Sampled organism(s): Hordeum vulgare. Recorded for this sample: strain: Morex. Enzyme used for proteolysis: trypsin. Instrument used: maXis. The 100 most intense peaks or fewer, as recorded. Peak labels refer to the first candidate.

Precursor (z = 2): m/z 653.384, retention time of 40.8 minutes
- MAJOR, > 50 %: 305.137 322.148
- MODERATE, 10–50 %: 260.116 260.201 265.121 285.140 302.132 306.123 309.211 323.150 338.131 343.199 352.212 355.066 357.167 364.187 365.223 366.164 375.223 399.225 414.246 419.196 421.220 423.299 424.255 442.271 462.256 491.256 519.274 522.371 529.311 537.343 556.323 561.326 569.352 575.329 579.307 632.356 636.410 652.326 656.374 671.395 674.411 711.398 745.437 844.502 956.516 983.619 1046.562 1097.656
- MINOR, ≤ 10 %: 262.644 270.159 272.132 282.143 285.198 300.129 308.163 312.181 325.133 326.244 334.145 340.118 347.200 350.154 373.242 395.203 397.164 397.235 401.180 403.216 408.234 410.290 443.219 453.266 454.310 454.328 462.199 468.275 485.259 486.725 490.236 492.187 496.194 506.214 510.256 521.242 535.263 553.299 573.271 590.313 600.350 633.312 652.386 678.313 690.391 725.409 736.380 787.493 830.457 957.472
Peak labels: 260.201 y2; 305.137 b3-H2O; 306.123 b3-NH3; 308.163 b6-NH3(2+); 326.244 internal VLL; 375.223 y3; 414.246 b8-NH3(2+); 423.299 internal PVLL; 424.255 internal NPVL; 462.256 y4; 519.274 b5; 561.326 y5; 632.356 b6; 674.411 y6; 745.437 b7; 787.493 y7; 844.502 b8; 983.619 y9; 1046.562 b10; 1097.656 y10
Putative IDs:
1. HANPVLLVSDIK (prob. 0.99)
Mods: none | Chemical formula: C59H100N16O17 | Theoretical neutral mass: 1304.7452 Da | Bond coverage: 8 of 11 | Order not shown by the fragments: H1-A2, P4-V5, I11-K12